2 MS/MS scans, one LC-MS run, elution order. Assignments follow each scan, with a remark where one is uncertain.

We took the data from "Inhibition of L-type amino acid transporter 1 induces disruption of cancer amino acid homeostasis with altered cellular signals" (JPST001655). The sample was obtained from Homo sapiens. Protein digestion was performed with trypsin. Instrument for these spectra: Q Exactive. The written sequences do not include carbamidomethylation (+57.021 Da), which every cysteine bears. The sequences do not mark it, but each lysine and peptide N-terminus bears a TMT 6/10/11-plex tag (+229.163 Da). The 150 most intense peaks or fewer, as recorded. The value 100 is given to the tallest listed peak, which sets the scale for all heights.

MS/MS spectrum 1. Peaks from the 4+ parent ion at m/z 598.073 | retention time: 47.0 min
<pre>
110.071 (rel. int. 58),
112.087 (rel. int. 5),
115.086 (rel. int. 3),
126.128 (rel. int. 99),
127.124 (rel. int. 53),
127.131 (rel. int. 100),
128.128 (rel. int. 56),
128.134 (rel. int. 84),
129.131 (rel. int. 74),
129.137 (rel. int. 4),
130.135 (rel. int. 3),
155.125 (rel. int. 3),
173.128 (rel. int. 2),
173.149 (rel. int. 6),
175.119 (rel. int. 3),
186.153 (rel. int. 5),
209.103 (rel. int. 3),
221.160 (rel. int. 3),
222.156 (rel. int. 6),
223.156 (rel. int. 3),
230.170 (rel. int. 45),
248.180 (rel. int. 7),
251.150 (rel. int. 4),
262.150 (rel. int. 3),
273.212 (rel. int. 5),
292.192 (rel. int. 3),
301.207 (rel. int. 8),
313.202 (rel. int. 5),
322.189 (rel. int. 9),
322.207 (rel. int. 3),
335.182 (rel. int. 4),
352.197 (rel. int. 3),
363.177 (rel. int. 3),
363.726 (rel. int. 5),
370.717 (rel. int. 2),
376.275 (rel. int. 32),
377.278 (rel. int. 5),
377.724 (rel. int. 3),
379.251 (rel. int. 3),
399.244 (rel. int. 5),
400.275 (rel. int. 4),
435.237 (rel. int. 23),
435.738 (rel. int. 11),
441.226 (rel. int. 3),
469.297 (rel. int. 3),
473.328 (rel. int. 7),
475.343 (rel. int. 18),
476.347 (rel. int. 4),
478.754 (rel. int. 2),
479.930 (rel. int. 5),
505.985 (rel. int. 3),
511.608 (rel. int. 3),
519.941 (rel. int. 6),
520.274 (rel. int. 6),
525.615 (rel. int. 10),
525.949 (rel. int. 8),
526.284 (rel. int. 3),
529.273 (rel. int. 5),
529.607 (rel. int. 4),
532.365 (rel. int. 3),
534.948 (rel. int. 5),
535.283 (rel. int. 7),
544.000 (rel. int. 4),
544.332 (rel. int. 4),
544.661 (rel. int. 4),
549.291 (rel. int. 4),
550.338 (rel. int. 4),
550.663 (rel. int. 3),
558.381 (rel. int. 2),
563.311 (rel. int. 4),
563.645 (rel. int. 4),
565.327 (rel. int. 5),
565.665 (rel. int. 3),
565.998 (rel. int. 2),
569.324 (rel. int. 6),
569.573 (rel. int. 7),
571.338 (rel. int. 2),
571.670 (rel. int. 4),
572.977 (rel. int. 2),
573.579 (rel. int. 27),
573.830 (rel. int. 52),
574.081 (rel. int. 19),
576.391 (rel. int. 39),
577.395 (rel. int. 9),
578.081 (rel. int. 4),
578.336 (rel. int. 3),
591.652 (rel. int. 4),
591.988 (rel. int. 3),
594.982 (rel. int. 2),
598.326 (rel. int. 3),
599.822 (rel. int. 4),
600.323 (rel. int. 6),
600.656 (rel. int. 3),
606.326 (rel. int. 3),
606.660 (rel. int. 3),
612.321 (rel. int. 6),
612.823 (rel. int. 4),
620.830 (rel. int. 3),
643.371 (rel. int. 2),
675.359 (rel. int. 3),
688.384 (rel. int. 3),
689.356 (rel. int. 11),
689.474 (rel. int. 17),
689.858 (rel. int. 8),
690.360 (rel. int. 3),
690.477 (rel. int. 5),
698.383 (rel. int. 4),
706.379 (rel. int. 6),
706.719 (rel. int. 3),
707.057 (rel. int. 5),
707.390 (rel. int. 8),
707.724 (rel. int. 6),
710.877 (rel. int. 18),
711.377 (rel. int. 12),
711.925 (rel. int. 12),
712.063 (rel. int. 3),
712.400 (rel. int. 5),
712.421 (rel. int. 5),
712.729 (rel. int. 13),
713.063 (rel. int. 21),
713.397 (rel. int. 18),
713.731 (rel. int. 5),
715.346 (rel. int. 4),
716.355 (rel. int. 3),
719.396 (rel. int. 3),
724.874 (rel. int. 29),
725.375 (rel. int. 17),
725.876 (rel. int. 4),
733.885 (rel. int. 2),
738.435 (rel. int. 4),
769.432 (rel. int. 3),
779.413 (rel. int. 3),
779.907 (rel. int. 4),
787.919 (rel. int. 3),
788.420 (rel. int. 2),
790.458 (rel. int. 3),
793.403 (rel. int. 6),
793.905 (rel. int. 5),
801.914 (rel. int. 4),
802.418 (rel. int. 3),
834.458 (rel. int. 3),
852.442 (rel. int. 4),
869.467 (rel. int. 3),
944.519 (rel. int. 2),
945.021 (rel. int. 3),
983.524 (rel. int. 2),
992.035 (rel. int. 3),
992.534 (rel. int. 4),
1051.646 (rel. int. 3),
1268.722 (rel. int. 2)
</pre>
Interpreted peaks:
* 110.071 = imm(H)
* 112.087 = imm(R-NH3)
* 126.128 = reporter
* 127.124 = reporter
* 127.131 = reporter
* 128.128 = reporter
* 128.134 = reporter
* 129.131 = reporter
* 129.137 = reporter
* 130.135 = reporter
* 230.170 = tag ion
* 273.212 = a1
* 301.207 = b1
* 313.202 = b4-H3PO4^2
* 322.189 = int AHL
* 352.197 = int HLT
* 363.177 = int PGAH
* 376.275 = y1
* 377.278 = y1 M+1
* 377.724 = b5-H3PO4^2
* 400.275 = b2
* 435.237 = b6-H3PO4^2
* 435.738 = b6-H3PO4^2 M+1
* 469.297 = b3-H3PO4
* 475.343 = y2
* 476.347 = y2 M+1
* 478.754 = b7-H3PO4^2
* 558.381 = y3-H2O
* 573.579 = prec-H3PO4^4
* 573.830 = prec-H3PO4^4 M+1
* 574.081 = prec-H3PO4^4 M+2
* 576.391 = y3
* 577.395 = y3 M+1
* 620.830 = b9-H3PO4^2
* 689.474 = y4
* 690.477 = y4 M+1
* 711.925 = y11^2
* 712.421 = y11^2 M+1
* 769.432 = y12^2
* 801.914 = b13-H3PO4^2
* 802.418 = b13-H3PO4^2 M+1
* 869.467 = b6-H3PO4
* 1051.646 = y8
Best match: AVS(ph)REDSQRPGAHLTVK
Reliability: very strong
Mods: phosphorylation on S3
Matched intensity: 63%
Measured neutral mass: 2388.263 Da

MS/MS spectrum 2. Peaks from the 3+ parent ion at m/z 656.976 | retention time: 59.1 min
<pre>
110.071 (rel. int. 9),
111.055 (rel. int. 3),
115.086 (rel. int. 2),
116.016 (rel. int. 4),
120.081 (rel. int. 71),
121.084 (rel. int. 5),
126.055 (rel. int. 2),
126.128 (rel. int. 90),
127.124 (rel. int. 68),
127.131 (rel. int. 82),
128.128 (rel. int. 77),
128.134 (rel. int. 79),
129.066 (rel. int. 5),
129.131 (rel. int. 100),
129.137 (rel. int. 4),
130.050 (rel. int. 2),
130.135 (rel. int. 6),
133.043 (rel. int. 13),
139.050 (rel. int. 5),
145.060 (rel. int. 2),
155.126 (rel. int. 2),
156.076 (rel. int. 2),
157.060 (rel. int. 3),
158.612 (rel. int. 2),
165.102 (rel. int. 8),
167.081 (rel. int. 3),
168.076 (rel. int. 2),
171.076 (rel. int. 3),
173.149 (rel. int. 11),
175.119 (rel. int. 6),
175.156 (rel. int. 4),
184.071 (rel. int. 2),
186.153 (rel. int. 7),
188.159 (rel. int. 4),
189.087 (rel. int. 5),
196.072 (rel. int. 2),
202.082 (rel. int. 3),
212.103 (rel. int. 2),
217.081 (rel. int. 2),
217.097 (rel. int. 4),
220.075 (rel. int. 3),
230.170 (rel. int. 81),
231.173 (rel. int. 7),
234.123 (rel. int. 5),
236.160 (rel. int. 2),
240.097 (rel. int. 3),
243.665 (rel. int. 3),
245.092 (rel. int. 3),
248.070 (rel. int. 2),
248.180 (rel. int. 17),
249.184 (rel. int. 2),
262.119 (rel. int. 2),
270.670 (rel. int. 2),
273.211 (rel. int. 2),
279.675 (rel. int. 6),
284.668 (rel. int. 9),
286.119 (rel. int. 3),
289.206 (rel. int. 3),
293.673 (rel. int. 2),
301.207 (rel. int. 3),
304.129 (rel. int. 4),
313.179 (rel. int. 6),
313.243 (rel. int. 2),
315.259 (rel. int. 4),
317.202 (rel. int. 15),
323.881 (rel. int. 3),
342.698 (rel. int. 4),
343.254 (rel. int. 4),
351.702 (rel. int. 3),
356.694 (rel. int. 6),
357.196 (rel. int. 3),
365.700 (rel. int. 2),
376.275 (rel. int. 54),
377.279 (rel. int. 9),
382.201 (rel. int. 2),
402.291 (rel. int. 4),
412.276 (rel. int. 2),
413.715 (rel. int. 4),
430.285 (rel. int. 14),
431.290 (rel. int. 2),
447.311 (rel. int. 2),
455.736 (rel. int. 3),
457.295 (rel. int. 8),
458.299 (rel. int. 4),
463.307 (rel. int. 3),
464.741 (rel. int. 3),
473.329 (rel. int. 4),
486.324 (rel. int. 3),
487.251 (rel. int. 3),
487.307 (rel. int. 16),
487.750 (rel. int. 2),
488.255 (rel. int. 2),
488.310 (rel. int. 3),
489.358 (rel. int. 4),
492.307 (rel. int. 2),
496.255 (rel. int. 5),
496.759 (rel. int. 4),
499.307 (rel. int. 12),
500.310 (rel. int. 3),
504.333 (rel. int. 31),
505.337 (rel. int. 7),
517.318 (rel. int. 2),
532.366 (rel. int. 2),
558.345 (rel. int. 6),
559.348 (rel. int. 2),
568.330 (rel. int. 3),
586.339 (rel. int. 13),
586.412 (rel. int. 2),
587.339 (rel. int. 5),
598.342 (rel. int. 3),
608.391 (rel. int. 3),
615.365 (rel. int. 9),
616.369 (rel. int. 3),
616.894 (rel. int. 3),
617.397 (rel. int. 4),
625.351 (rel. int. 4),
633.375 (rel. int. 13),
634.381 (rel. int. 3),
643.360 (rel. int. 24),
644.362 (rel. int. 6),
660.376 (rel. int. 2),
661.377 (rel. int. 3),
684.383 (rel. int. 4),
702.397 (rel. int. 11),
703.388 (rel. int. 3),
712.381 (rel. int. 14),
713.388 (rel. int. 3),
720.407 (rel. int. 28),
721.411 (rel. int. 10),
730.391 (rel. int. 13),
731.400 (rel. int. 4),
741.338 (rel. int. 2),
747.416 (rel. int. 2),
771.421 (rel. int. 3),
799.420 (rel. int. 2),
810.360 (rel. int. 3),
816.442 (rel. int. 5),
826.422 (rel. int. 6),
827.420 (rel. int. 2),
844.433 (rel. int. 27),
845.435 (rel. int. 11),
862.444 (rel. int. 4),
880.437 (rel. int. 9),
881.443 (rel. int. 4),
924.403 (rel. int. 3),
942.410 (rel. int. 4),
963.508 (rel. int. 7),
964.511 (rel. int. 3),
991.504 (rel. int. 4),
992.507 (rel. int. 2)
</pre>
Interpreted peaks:
* 120.081 = imm(F)
* 121.084 = imm(F) M+1
* 126.128 = reporter
* 127.124 = reporter
* 127.131 = reporter
* 128.128 = reporter
* 128.134 = reporter
* 129.131 = reporter
* 129.137 = reporter
* 130.135 = reporter
* 133.043 = imm(C(cam))
* 145.060 = int SG
* 184.071 = int SN-H2O
* 189.087 = int SE-CO
* 202.082 = int SN
* 217.081 = int SE
* 220.075 = int CS-CO
* 230.170 = tag ion
* 231.173 = tag ion M+1
* 234.123 = int NF-CO
* 248.070 = int CS
* 262.119 = int NF
* 289.206 = a1
* 317.202 = b1
* 351.702 = y4-H2O^2
* 376.275 = y1
* 377.279 = y1 M+1
* 402.291 = a2
* 412.276 = b2-H2O
* 430.285 = b2
* 431.290 = b2 M+1
* 486.324 = y2-H2O
* 487.307 = y2-NH3
* 488.310 = y2-NH3 M+1
* 499.307 = b3-H3PO4
* 500.310 = b3-H3PO4 M+1
* 504.333 = y2
* 505.337 = y2 M+1
* 586.339 = b4-H3PO4
* 587.339 = b4-H3PO4 M+1
* 615.365 = y3-H2O
* 616.369 = y3-H2O M+1
* 633.375 = y3
* 634.381 = y3 M+1
* 643.360 = b5-H3PO4
* 644.362 = b5-H3PO4 M+1
* 702.397 = y4-H2O
* 720.407 = y4
* 721.411 = y4 M+1
* 730.391 = b6-H3PO4
* 731.400 = b6-H3PO4 M+1
* 741.338 = b5
* 810.360 = b6-H2O
* 844.433 = b7-H3PO4
* 845.435 = b7-H3PO4 M+1
* 880.437 = y5
* 881.443 = y5 M+1
* 924.403 = b7-H2O
* 942.410 = b7
* 991.504 = b8-H3PO4
* 992.507 = b8-H3PO4 M+1
Best match: SLS(ph)SGSNFCSEQK
Reliability: moderate
Could also be: SLSS(ph)GSNFCSEQK [very weak]
Localization is not certain.
Measured neutral mass: 1967.906 Da